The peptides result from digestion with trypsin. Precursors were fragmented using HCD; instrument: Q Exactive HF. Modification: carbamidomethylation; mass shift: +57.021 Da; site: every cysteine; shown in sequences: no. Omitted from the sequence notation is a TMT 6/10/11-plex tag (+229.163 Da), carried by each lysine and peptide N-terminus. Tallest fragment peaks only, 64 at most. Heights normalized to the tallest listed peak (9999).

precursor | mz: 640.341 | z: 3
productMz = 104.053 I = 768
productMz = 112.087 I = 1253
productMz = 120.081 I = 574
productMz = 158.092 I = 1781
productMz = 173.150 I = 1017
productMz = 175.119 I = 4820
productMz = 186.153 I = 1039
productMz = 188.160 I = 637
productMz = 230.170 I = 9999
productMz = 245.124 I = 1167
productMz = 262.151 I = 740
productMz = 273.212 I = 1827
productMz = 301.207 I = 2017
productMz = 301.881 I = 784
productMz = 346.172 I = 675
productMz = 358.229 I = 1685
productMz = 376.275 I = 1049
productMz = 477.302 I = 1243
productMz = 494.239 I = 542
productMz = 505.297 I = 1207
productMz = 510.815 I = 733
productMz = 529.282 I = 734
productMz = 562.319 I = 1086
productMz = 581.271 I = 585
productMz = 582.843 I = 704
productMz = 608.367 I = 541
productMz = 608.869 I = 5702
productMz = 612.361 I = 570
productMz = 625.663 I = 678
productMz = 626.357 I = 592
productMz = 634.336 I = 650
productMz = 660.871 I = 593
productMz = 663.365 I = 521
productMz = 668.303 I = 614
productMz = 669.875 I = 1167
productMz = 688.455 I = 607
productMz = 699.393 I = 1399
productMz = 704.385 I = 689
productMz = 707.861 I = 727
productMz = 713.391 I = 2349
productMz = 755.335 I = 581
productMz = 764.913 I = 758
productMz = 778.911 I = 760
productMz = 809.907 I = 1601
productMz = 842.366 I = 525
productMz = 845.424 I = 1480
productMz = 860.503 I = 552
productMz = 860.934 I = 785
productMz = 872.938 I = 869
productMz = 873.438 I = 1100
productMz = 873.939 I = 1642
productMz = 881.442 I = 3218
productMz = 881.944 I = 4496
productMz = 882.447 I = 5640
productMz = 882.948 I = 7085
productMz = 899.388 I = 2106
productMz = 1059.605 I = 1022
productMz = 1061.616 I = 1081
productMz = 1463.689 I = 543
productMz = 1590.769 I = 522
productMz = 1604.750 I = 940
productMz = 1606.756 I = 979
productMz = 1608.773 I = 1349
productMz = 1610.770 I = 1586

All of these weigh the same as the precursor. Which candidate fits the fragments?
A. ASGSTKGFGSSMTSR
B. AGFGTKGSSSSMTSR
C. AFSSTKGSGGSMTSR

B, sequence AGFGTKGSSSSMTSR. Matched b and y ions stand at 12 for A, 21 for B and 10 for C.

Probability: 99%
What each peak is: y1 +R (175.119); y2 +S (262.151); y4 +MT (494.239); y5 +S (581.271); y6 +S (668.303); y7 +S (755.335); y8 +S (842.366); y9 +G (899.388); y12^2 +GTK (707.861); y14^2 +GF (809.907); b1 +A (301.207); b2 +G (358.229); b3 +F (505.297); b4 +G (562.319); b5 +T (663.365); b6^2 +K (510.815); b8^2 +GS (582.843); b9^2 +S (626.357); b10^2 +S (669.875); b11^2 +S (713.391); b12^2 +M (778.911); y1-17 (158.092); y2-17 (245.124); y3-17 (346.172); b10-18^2 (660.871); b11-18^2 (704.385); a1 (273.212); a3 (477.302); p-18^3 (634.336); imm(M) (104.053); imm(R-17) (112.087); imm(F) (120.081); intact tag (230.170)